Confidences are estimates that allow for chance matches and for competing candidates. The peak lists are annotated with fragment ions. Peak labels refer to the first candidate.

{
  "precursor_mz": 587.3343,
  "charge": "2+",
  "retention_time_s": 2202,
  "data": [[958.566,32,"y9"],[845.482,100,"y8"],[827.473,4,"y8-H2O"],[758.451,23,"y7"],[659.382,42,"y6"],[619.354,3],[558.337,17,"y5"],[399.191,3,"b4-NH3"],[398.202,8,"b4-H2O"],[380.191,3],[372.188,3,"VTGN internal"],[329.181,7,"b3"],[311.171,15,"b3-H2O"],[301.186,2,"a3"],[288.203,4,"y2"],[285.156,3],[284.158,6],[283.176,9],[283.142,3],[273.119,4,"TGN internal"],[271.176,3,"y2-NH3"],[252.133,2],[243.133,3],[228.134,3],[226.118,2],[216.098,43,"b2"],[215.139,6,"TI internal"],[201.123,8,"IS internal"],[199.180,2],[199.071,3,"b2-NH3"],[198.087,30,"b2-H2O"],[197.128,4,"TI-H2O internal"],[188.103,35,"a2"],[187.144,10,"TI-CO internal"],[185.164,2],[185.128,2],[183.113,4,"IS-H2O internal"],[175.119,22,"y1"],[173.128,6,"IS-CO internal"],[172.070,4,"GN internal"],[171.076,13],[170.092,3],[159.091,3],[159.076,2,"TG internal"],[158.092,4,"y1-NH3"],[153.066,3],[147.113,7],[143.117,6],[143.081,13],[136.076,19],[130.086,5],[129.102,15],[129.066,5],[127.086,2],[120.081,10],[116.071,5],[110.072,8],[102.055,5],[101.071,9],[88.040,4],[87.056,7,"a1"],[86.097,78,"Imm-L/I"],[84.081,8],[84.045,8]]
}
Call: NTISVTGNVLR [firm, 99%]
Molecular formula: C49H88N16O17
Calculated mass: 1172.6513 Da
Bonds covered: 7 of 10
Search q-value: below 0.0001

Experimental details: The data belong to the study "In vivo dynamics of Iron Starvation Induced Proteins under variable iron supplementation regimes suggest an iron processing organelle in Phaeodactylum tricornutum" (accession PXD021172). Sample species: Phaeodactylum tricornutum. Recorded for this sample: material: cells. Digest: trypsin. Spectra from Q Exactive Plus.